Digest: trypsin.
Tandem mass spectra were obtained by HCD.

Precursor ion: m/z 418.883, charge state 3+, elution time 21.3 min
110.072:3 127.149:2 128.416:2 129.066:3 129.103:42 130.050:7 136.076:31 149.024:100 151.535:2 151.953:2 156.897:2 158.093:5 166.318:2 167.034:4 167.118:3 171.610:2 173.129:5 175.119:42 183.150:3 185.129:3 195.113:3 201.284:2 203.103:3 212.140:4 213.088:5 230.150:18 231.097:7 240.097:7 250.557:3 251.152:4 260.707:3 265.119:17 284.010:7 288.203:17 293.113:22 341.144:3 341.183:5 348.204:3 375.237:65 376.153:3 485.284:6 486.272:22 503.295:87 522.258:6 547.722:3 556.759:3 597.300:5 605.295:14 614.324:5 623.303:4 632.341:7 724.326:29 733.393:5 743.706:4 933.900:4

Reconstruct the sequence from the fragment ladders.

The precursor at m/z 418.883 with charge 3+ has a neutral mass of 1253.627 Da.

y ladder (C-terminus first), start = water + proton (19.018):
y1 175.119: +156.101 = R
y2 288.203: +113.084 = L/I
y3 375.237: +87.034 = S
y4 503.295: +128.058 = Q
y5 632.341: +129.046 = E
y6 733.393: +101.052 = T
From the final y ion to the whole peptide (MH+): 521.24 = a gap that this step does not resolve

In the b series, reading runs from the N-terminus and begins at a proton (1.007):
b2 230.150: +229.143 = perhaps K + T (order unknown)
b4 522.258: +292.108 = perhaps E + Y (order unknown)
b5 623.303: +101.045 = T

Together the steps give [gap 229.143][gap 292.108]TEQSLR, with each open stretch written as its mass. Mass does not tell L from I, so L stands for either.

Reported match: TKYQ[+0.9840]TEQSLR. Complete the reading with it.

- TK: calculated 229.143, observed 229.143
- YQ[+0.9840]: calculated 292.106, observed 292.108
Total: 1253.625 Da calculated, 1253.627 Da from the precursor.

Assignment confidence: firm, 98%
Explained peaks: 136.076: immonium Y; 158.093: y1-NH3; 175.119: y1; 203.103: int. Q[+0.9840]T-CO; 212.140: b2-H2O; 213.088: int. Q[+0.9840]T-H2O; 230.150: b2; 231.097: int. Q[+0.9840]T; 265.119: int. YQ[+0.9840]-CO; 288.203: y2; 293.113: int. YQ[+0.9840]; 375.237: y3; 485.284: y4-H2O; 486.272: y4-NH3; 503.295: y4; 522.258: b4; 605.295: b5-H2O; 614.324: y5-H2O; 623.303: b5; 632.341: y5; 733.393: y6